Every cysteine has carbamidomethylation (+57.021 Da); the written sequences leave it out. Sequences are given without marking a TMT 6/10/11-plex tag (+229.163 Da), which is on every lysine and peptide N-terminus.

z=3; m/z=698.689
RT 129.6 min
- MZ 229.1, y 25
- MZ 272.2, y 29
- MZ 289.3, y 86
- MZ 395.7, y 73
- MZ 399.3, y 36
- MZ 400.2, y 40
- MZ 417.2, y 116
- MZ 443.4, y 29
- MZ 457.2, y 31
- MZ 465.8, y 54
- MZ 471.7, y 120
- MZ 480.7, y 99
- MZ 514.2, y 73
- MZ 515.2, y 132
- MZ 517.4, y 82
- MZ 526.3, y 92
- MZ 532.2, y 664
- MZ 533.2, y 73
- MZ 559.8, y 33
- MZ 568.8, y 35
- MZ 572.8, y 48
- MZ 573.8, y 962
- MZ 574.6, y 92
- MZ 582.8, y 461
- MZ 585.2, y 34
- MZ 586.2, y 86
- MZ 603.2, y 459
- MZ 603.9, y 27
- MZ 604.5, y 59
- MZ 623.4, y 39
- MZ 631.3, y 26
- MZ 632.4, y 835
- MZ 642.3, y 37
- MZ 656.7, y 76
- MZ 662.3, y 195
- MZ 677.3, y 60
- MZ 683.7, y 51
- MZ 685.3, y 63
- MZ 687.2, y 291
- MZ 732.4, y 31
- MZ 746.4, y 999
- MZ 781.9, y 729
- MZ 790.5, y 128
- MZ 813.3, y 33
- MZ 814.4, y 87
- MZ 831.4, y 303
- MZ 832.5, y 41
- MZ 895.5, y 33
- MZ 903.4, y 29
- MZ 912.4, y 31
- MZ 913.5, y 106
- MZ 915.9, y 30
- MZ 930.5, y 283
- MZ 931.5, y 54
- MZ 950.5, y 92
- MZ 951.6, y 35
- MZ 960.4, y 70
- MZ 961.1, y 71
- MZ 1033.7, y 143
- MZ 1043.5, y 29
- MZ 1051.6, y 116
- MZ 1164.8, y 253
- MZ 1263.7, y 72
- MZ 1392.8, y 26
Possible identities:
1. EFGNLCTIVEVADQNR (99%)
Bond coverage: 11 of 15; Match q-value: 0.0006; Protein: 60 ribosomal protein L14 (PAPYR_418, A0ABQ8UZG2); Residues: 20-35; Organism: Paratrimastix pyriformis; Neutral mass: 2093.045 Da; Termini: one end was not made by the enzyme
Assignments: y2-NH3 (272.2); y2 (289.3); y3-H2O (399.3); y3-NH3 (400.2); y3 (417.2); y8++ (465.8); y4-NH3 (515.2); b7++ (526.3); y4 (532.2); y4 13C (533.2); y10++ (572.8); b8-H2O++ (573.8); b8++ (582.8); y5-H2O (585.2); y5-NH3 (586.2); y5 (603.2); b9-H2O++ (623.4); b9++ (632.4); b4 (677.3); y6-NH3 (685.3); b11++ (746.4); b12++ (781.9); b5 (790.5); y7-NH3 (814.4); y7 (831.4); y7 13C (832.5); b14++ (903.4); y8-NH3 (913.5); y8 (930.5); y8 13C (931.5); b6 (950.5); y9 (1043.5); b7 (1051.6); b9 (1263.7); b10 (1392.8)

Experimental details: Source organism: Paratrimastix pyriformis. Sample details: material: cells; tmt channels: differential centrifugation subcellular fractions (LOPIT). Cleavage enzyme: trypsin. Precursors were fragmented using CID; instrument: Orbitrap Fusion. MS2 resolution: low (0.5 m/z tolerance).